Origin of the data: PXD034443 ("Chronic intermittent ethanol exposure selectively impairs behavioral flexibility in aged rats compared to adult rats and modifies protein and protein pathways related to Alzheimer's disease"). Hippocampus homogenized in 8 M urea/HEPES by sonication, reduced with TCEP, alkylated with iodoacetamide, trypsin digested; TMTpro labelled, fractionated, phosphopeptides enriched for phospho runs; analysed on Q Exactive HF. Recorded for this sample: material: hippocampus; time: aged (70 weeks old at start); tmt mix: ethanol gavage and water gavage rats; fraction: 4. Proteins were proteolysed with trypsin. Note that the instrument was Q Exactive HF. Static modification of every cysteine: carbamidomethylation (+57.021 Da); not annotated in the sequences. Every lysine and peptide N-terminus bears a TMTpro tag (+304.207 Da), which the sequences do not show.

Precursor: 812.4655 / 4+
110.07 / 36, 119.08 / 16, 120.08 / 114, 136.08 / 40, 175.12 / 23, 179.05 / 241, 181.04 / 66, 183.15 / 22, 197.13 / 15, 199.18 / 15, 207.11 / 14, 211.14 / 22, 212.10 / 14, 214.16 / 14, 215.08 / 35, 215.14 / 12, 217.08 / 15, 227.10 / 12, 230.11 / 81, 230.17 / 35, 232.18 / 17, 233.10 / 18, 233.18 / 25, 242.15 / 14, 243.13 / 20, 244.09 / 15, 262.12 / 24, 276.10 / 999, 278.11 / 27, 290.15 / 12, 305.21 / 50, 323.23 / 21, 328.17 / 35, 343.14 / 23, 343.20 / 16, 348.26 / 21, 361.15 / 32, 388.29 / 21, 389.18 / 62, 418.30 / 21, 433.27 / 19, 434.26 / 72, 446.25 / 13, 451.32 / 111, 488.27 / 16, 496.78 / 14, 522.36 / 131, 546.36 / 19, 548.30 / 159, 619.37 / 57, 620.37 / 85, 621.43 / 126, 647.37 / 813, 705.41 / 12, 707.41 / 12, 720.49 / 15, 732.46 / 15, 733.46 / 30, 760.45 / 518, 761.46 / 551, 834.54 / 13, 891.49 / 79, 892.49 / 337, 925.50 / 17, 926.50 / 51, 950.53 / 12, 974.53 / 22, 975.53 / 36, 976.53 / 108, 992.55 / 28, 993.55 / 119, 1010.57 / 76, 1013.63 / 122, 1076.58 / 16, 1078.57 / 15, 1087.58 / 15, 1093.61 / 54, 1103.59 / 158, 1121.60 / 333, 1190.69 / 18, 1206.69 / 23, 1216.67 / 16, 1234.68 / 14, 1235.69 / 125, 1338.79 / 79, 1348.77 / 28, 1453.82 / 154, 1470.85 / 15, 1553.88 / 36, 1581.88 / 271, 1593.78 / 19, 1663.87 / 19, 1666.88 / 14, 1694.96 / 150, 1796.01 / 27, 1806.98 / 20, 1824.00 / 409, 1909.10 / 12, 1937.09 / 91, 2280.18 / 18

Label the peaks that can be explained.
451.32: y(1), 522.36: y(2), 621.43: y(3), 720.49: y(4), 834.54: y(5), 434.26: b(1), 1013.63: b(3), 620.37: b(5)(2+), 1338.79: b(6), 1453.82: b(7), 1581.88: b(8), 1694.96: b(9), 1824.00: b(10), 1937.09: b(11), 647.37: y(9)-NH3(2+), 1806.98: b(10)-NH3, 1553.88: a(8), 1796.01: a(10), 1909.10: a(11), 120.08: Imm-F, 305.21: cleaved tag

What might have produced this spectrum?
EKFPEVDQLEIIESFNVVAK (0.99)